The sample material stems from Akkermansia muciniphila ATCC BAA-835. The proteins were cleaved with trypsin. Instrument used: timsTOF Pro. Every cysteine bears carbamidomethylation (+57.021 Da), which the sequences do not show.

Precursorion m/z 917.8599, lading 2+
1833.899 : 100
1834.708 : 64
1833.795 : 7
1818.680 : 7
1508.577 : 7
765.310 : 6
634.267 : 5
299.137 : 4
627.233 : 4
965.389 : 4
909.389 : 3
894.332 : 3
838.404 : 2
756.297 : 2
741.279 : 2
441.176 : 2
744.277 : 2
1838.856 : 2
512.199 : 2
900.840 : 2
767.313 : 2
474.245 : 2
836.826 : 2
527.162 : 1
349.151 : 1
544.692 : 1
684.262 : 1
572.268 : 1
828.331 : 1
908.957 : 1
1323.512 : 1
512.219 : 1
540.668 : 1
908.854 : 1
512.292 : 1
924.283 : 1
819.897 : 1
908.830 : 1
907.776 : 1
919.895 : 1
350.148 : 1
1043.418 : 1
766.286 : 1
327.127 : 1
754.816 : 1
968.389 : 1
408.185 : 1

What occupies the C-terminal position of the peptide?
Arginine, R.

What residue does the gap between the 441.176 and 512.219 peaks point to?
The gap is 71.043, which matches alanine (A), residue mass 71.037.

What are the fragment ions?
[(474.25, "y5"), (634.27, "y6 +C"), (765.31, "y7 +M"), (965.39, "y9 +AE"), (1323.51, "y13"), (1508.58, "y15 +NA"), (441.18, "b3 +YYN"), (512.22, "b4 +A"), (627.23, "b5 +D"), (684.26, "b6 +G"), (741.28, "b7 +G"), (299.14, "a2"), (908.85, "prec-H2O²⁺"), (1834.71, "prec")]

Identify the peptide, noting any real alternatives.
YYNADGGEAEMCGNGAR
Match confidence: confident

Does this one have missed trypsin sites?
No missed sites.